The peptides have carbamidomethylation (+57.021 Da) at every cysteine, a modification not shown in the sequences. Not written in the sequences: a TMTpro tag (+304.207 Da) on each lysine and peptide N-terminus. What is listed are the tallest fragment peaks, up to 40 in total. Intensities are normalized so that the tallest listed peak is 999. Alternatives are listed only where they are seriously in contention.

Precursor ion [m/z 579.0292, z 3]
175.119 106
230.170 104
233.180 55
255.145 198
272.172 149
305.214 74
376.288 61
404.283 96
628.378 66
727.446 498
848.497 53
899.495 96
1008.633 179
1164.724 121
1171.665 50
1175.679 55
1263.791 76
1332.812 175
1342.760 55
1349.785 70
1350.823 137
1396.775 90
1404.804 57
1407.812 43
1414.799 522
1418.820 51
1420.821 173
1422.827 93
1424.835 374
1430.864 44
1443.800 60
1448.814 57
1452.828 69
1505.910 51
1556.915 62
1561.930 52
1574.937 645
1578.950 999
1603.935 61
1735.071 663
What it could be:
1. VKGDVGVSIPR | 99%
PTMs: only the fixed ones | Calculated mass: 1734.0649 Da | Bonds covered: 9 of 10 | Protein: LOW QUALITY PROTEIN: neuroblast differentiation-associated protein AHNAK-like (LOC103063636, A0A9F5N5L0) | Residues: 92-102 | Taxon: Python bivittatus | Precursor neutral mass: 1734.066 Da
What each peak is: 175.119 -> y(1) | 255.145 -> y(2)-NH3 | 272.172 -> y(2) | 305.214 -> tag ion | 376.288 -> a(1) | 404.283 -> b(1) | 628.378 -> y(6) | 727.446 -> y(7) | 899.495 -> y(9) | 1008.633 -> b(4) | 1164.724 -> b(6) | 1263.791 -> b(7) | 1332.812 -> b(8)-H2O | 1350.823 -> b(8) | 1735.071 -> precursor

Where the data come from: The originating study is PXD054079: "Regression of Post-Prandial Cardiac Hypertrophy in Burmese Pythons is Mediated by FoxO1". The sample was taken from Python bivittatus. The digestion used trypsin. Data acquired on Q Exactive HF-X. These are deconvoluted peaks, so an ion of higher charge, the precursor included, can appear at its 1+ m/z.